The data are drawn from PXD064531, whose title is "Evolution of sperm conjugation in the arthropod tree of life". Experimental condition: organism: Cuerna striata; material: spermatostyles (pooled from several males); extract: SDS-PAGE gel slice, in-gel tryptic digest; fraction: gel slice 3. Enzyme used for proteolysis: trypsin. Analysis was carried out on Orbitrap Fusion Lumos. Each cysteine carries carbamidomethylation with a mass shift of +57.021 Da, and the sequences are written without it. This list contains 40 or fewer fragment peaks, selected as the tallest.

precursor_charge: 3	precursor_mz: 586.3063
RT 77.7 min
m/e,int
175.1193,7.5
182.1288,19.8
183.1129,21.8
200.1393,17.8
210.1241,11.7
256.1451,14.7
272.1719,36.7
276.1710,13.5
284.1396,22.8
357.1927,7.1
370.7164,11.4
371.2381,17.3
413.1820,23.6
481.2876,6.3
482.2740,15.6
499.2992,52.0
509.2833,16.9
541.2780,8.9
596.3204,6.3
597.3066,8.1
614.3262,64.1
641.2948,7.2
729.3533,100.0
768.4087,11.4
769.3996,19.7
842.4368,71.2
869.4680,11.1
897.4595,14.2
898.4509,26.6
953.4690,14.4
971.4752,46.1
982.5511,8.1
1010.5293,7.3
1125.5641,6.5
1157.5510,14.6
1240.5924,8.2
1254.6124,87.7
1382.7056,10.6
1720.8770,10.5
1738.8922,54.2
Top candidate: QVFKPWELDDQVPR
Match confidence: 0.99
Calculated monoisotopic mass: 1755.8944 Da
Mass error: +1.5 ppm
Matched intensity: 81%
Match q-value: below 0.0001
Order not fixed by the main ion series: Q1-F3
Matched peaks: 175.1193 = y1+, 272.1719 = y2+, 371.2381 = y3+, 499.2992 = y4+, 614.3262 = y5+, 729.3533 = y6+, 842.4368 = y7+, 971.4752 = y8+, 1157.5510 = y9+, 1254.6124 = y10+, 1382.7056 = y11+, 481.2876 = y4-H2O+, 482.2740 = y4-NH3+, 596.3204 = y5-H2O+, 953.4690 = y8-H2O+, 210.1241 = b2-H2O+, 357.1927 = b3-H2O+, 769.3996 = b6-NH3+, 897.4595 = b7-H2O+, 898.4509 = b7-NH3+, 1125.5641 = b9-H2O+, 1240.5924 = b10-H2O+, 200.1393 = a2+, 256.1451 = internal PW-CO, 276.1710 = internal FK, 284.1396 = internal PW, 413.1820 = internal PWE, 541.2780 = internal KPWE, 641.2948 = internal PWELD